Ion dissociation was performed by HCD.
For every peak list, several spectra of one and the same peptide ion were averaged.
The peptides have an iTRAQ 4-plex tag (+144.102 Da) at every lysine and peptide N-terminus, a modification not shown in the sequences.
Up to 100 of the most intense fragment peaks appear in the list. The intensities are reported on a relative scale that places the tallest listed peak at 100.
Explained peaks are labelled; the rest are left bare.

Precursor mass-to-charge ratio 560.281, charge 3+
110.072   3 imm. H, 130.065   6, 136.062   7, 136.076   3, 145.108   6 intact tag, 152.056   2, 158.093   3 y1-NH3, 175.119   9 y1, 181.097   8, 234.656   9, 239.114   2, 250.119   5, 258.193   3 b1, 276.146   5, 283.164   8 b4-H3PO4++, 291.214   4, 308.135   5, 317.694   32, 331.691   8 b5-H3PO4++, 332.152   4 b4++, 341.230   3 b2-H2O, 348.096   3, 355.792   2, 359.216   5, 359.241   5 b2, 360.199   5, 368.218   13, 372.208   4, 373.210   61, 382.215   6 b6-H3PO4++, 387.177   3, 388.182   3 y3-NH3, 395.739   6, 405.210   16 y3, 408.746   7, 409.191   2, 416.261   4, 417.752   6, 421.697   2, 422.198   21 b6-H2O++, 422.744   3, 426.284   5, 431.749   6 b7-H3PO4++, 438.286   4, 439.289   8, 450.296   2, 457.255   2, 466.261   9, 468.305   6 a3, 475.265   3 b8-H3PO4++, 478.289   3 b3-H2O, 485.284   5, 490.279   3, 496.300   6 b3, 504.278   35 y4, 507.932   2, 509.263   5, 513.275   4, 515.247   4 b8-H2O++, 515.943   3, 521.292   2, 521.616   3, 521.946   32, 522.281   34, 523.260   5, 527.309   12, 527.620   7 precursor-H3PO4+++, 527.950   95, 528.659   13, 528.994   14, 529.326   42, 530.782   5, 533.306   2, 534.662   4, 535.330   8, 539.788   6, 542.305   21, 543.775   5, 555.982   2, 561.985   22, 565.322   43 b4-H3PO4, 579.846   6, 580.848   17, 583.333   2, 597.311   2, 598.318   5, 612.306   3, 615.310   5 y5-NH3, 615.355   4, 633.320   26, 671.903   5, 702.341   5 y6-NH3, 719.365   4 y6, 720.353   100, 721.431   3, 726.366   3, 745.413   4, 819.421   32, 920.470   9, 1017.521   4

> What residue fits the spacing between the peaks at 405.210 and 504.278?
The gap amounts to 99.068; the matching residue is valine (V) at residue mass 99.068.

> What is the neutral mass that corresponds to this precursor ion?
1677.821 Da, calculated as (m/z − 1.00728) × 3.

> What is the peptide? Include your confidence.
ITHS[Phospho]PTVSQVTER
Estimated confidence: secure

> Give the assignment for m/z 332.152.
That's b4++ at m/z 332.152, in other words the first 4 residues (ITHS), charge 2+.